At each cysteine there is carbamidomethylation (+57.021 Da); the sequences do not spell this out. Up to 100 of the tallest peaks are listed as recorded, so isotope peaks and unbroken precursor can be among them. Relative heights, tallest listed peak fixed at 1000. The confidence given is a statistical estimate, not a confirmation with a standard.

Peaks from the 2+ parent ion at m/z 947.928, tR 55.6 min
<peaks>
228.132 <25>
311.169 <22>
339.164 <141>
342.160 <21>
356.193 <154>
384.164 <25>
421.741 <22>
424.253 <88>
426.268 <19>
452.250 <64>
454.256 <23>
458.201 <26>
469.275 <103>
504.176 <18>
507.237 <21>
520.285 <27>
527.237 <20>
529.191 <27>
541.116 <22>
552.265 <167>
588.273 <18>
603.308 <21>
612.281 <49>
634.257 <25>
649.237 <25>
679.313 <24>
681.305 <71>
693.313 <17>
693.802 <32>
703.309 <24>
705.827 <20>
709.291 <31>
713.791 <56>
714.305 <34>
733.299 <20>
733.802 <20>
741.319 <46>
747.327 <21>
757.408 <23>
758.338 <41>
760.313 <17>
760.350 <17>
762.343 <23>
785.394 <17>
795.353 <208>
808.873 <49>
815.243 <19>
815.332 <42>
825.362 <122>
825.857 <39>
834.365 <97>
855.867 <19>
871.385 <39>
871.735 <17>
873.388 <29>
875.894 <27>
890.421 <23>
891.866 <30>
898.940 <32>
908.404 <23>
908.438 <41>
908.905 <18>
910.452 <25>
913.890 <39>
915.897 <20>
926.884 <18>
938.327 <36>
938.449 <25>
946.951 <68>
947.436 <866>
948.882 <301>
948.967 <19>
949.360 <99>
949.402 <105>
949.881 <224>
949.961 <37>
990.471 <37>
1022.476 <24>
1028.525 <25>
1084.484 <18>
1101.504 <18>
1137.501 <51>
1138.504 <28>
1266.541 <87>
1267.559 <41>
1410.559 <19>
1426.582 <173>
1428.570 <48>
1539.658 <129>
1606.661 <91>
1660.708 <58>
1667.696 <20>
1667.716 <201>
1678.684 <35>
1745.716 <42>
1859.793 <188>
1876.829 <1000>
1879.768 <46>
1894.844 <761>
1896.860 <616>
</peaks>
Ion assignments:
552.265 y4
681.305 y5
795.353 y6
908.438 y7
1022.476 y8
1137.501 y9
1266.541 y10
1426.582 y11
713.791 y11++
1539.658 y12
1667.716 y13
834.365 y13++
228.132 b2
356.193 b3
469.275 b4
758.338 b6
873.388 b7
890.421 y7-H2O
825.362 y13-H2O++
339.164 b3-NH3
452.250 b4-NH3
612.281 b5-NH3
741.319 b6-NH3
1894.844 precursor
825.857 y13-H2O++ isotope
1138.504 y9 isotope
Interpretation: QVQICEDNLNEFEEK
ID confidence: 0.99
Other candidates: n/a
Elemental formula: C79H123N21O31S
Calculated mass: 1893.8415 Da
Intensity explained: 36%
Cleavages seen: 10 of 14
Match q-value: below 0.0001
Stretches of unproven order: Q1-V2, F12-K15

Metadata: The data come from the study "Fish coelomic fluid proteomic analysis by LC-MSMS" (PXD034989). The peptides result from digestion with trypsin. Mass spectrometer used: timsTOF Pro.